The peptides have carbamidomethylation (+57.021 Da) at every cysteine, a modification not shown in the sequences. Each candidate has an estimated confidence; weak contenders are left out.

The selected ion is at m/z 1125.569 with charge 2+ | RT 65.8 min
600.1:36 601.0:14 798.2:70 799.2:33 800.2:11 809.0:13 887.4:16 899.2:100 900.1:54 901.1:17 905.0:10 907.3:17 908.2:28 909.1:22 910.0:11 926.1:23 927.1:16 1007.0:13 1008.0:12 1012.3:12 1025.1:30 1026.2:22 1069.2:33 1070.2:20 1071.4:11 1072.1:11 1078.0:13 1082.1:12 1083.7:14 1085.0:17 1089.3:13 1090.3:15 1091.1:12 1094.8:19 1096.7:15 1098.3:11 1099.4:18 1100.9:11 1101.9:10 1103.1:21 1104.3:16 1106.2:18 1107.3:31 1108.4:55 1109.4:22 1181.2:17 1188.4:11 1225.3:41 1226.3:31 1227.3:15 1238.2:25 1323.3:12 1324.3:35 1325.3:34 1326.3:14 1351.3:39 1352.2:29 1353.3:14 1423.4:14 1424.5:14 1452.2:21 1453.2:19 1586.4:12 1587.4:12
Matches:
  EAQDGYYVVVGGITPTPLGEGK (fairly confident, 90%)
Modifications: none
Formula: C101H156N24O34
Explained intensity: 59%
Bond coverage: 9 of 21
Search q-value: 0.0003
Measured neutral mass: 2249.123 Da
Labelled peaks: 600.1 -> y6; 798.2 -> y8; 899.2 -> y9; 1012.3 -> y10; 1069.2 -> y11; 1225.3 -> y13; 1324.3 -> y14; 1423.4 -> y15; 1586.4 -> y16; 926.1 -> b8; 1025.1 -> b9; 1181.2 -> b11; 1238.2 -> b12; 1351.3 -> b13; 809.0 -> b7-H2O; 1106.2 -> b10-H2O; 1107.3 -> b10-NH3; 1323.3 -> a13; 601.0 -> y6 iso1; 799.2 -> y8 iso1; 900.1 -> y9 iso1; 927.1 -> b8 iso1; 1026.2 -> b9 iso1; 1070.2 -> y11 iso1; 1226.3 -> y13 iso1; 1325.3 -> y14 iso1; 1352.2 -> b13 iso1; 1587.4 -> y16 iso1

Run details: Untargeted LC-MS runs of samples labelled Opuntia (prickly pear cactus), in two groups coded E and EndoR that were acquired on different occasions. The peptides come from proteins digested with trypsin. Ions fragmented via CID. Fragment masses are of low resolution, good to about 0.5 m/z.